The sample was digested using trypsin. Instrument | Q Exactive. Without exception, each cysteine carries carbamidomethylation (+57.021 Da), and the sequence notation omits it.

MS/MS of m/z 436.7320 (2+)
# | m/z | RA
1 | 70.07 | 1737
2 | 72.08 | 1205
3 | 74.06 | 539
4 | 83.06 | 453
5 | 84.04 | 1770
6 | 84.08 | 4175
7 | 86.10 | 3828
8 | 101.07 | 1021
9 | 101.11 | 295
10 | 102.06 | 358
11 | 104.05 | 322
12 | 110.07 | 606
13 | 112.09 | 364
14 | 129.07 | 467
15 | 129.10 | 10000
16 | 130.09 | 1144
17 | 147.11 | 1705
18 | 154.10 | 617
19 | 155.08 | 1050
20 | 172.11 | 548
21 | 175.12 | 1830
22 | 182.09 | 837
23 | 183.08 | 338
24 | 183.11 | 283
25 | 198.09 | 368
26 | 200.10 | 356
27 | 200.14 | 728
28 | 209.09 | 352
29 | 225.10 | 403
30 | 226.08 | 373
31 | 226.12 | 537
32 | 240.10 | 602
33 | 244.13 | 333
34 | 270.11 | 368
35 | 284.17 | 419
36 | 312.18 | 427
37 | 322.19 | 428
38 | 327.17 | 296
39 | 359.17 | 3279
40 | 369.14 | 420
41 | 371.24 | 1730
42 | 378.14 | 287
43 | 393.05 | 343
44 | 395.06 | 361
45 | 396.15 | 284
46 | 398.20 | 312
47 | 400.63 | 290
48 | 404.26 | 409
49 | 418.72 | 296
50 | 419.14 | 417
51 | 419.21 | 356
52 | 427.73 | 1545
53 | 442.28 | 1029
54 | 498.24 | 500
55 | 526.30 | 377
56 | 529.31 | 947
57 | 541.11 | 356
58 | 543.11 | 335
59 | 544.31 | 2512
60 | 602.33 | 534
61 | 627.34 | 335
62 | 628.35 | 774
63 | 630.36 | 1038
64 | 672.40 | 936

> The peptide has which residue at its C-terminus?
It is arginine (R).

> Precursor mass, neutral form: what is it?
871.449 Da, found by subtracting 1.00728 from the m/z and multiplying the difference by 2.

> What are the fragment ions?
y1 175.12
y3 371.24
y4 442.28
y5 529.31
y6 630.36
b2-H2O 225.10
b2-NH3 226.08
a1 101.07
precursor-H2O++ 427.73
imm. P 70.07
imm. V 72.08
imm. T 74.06
imm. Q-NH3 84.04
imm. R-NH3 112.09

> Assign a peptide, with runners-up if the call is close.
  QNTSAPVR (99%)

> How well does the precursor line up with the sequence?
The calculated value is m/z 436.7329, and the resulting error is -2.0 ppm.

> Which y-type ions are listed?
y1, y3, y4, y5 and y6.